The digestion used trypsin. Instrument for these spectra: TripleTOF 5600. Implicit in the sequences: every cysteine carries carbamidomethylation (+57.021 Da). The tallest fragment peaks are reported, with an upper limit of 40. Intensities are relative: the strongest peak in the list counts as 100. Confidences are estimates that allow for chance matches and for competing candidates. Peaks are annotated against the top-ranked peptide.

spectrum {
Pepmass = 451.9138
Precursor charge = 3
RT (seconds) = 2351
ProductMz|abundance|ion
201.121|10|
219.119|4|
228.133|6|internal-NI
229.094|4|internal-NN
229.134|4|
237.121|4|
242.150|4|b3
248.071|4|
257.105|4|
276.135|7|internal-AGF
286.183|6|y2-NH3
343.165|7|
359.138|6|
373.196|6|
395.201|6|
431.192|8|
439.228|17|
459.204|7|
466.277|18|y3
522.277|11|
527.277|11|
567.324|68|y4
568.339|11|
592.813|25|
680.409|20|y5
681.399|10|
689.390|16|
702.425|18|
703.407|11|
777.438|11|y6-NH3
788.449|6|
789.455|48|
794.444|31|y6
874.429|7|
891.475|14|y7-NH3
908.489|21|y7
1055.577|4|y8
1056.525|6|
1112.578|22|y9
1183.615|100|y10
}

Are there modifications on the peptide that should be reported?
The answer is no.

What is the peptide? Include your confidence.
AVAGFNNITYRK
Estimated confidence: confident, 99%
Alternative assignments: none

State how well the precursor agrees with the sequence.
The error is -0.4 ppm relative to the theoretical m/z of 451.9140.